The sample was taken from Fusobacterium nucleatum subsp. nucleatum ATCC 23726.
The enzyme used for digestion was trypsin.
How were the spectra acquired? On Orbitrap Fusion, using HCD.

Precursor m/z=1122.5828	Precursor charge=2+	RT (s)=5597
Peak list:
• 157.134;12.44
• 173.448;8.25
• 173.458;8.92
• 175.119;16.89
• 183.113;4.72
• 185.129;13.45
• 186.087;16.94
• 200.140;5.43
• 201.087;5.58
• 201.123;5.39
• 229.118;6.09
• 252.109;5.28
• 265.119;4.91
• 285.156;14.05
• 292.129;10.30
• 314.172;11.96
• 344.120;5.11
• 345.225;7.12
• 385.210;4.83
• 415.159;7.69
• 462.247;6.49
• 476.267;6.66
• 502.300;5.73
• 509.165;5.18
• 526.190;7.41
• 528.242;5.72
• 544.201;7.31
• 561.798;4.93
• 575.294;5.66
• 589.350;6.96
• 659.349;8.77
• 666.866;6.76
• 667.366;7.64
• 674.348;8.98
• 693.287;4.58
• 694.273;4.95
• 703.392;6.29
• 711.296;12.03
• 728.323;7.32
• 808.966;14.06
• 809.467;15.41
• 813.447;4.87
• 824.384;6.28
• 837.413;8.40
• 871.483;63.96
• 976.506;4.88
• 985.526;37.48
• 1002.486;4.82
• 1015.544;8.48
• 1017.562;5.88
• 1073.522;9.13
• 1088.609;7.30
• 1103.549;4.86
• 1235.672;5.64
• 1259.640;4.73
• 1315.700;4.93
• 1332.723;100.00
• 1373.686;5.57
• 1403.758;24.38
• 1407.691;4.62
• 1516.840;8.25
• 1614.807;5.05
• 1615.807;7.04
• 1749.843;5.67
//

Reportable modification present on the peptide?
None to report.

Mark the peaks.
175.12 → y(1) +R
345.23 → y(3) +GI
476.27 → y(4) +M
589.35 → y(5) +L
703.39 → y(6) +N
871.48 → y(8) +PA
985.53 → y(9) +N
561.80 → y(10)++ +H
1235.67 → y(11) +L
1332.72 → y(12) +P
666.87 → y(12)++
1403.76 → y(13) +A
1516.84 → y(14) +L
185.13 → b(2) +AI
314.17 → b(3) +E
385.21 → b(4) +A
728.32 → b(7) +NND
1259.64 → b(12)
1373.69 → b(13) +N
1315.70 → y(12)-NH3
711.30 → b(7)-NH3
824.38 → b(8)-NH3
157.13 → a(2)
186.09 → int. AN
201.09 → int. EA
201.12 → int. DL-CO
229.12 → int. DL
252.11 → int. HN
344.12 → int. NND
415.16 → int. ANND
462.25 → int. PLHN
667.37 → y(12)++ M+1

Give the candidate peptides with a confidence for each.
AIEANNDLAPLHNPANLMGIR
ID confidence: confident

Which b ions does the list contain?
b2, b3, b4, b7, b12 and b13.

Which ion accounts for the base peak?
m/z 1332.723 is y(12): the last 12 residues (PLHNPANLMGIR), charge 1+.

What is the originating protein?
Acetate kinase (ackA, Q8RED7), residues 113 to 133.

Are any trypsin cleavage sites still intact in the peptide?
No site was missed.